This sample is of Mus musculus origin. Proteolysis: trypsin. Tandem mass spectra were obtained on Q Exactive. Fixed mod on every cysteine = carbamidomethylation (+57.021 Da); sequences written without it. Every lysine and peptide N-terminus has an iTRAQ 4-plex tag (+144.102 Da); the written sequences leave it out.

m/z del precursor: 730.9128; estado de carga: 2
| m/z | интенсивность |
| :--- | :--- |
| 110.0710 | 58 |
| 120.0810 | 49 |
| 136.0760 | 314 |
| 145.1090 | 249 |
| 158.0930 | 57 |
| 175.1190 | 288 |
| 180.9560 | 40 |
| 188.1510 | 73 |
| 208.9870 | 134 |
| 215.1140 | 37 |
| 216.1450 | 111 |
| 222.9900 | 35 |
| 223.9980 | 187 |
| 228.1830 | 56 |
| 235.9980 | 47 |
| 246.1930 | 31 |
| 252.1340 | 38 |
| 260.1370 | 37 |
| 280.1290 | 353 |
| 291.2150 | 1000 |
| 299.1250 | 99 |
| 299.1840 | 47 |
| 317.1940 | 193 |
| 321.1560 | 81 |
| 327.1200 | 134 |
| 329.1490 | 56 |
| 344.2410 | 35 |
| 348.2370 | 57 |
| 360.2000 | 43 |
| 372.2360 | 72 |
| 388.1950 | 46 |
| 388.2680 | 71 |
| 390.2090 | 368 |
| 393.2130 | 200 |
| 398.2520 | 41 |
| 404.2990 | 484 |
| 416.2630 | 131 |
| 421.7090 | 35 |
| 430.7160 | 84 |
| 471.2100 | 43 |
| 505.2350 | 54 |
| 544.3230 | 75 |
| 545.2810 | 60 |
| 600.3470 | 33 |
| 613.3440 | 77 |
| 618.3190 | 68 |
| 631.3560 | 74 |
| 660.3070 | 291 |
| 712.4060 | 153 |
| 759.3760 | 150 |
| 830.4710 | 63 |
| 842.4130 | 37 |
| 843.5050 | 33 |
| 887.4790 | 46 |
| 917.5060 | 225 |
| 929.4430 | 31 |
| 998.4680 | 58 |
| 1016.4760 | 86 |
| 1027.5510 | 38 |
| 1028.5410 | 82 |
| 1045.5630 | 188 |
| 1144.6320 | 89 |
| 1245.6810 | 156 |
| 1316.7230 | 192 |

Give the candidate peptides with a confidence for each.
ATVQSVLLDSAGR [0.99]

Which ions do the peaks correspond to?
390.2090 = y4, 175.1190 = y1, 145.1090 = intact tag, 917.5060 = y9, 317.1940 = b2, 1045.5630 = y10, 1245.6810 = y12, 712.4060 = b6-18, 416.2630 = b3, 216.1450 = b1, 1144.6320 = y11, 1028.5410 = y10-17, 613.3440 = b5-18, 544.3230 = b4, 631.3560 = b5, 188.1510 = a1, 388.2680 = a3, 618.3190 = y6, 830.4710 = y8, 158.0930 = y1-17, 505.2350 = y5, 299.1840 = b2-18, 398.2520 = b3-18, 1027.5510 = y10-18, 215.1140 = y2-17, 843.5050 = b7